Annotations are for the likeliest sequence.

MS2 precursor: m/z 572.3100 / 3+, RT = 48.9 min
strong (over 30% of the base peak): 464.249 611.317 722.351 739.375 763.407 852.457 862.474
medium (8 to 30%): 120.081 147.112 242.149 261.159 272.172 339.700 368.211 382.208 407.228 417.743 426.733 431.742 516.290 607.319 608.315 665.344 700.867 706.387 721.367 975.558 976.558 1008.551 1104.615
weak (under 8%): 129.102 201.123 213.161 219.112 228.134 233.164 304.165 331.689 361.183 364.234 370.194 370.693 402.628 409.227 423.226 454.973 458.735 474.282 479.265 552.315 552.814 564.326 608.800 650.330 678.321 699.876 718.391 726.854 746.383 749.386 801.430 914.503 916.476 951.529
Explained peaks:
imm. F	120.081
y1-H2O	129.102
y1	147.112
internal-VI	213.161
internal-QV	228.134
internal-IQ	242.149
b5²⁺	304.165
b3	364.234
y6²⁺	370.194
y6²⁺ 13C	370.693
b7²⁺	382.208
y3	407.228
b8-NH3²⁺	423.226
y7²⁺	426.733
b8²⁺	431.742
y4	464.249
b4	479.265
b10²⁺	552.315
b10²⁺ 13C	552.814
b5	607.319
y5	611.317
b6	706.387
y6-NH3	722.351
y6	739.375
b7-NH3	746.383
b7	763.407
y7	852.457
b8	862.474
y8	951.529
b9	975.558
b9 13C	976.558
y9	1008.551
Match: LLHDQVGVIQFGPYK via the M+1 peak - 90%
Chemical formula: C81H124N20O21; Share of listed intensity explained: 75%; Cleavages seen: 11 of 14; Measured neutral mass: 1713.908 Da (M+1 peak)

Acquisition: The biological source of the sample is Homo sapiens. Digest: trypsin. Precursors were fragmented using HCD.